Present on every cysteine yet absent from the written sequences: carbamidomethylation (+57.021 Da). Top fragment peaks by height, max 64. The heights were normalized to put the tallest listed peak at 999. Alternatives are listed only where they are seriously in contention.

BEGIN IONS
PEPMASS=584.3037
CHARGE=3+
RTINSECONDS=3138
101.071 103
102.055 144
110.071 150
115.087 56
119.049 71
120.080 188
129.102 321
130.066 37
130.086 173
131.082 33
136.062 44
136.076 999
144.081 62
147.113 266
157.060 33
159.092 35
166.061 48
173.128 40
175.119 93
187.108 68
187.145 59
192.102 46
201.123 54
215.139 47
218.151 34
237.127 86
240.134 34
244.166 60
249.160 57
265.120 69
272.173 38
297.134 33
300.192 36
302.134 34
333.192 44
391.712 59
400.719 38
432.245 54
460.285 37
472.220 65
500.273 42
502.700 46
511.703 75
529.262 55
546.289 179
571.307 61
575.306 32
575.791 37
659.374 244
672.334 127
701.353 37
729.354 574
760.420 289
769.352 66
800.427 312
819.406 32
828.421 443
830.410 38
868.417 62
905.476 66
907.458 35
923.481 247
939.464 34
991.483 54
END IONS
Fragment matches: 147.113 y1 | 432.245 y3 | 546.289 y4 | 659.374 y5 | 760.420 y6 | 923.481 y7 | 819.406 y14^2 | 672.334 b6 | 729.354 b7 | 828.421 b8 | 991.483 b9 | 129.102 y1-H2O | 130.086 y1-NH3 | 300.192 y2-NH3 | 529.262 y4-NH3 | 905.476 y7-H2O | 800.427 a8 | 187.145 int. TL-CO | 215.139 int. TL | 265.120 int. YT | 102.055 immonium E | 136.076 immonium Y
Best candidate: LRTEGDGVYTLNDK[+42.0106]K
Confidence: highly likely
PTMs: acetylation on K14
Calculated monoisotopic mass: 1749.8897 Da
Cleavages seen: 9 of 14
Neutral mass: 1749.889 Da

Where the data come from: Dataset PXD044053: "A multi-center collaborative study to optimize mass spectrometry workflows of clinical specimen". The sample material stems from Homo sapiens. Digested with trypsin. Ion dissociation was performed by HCD.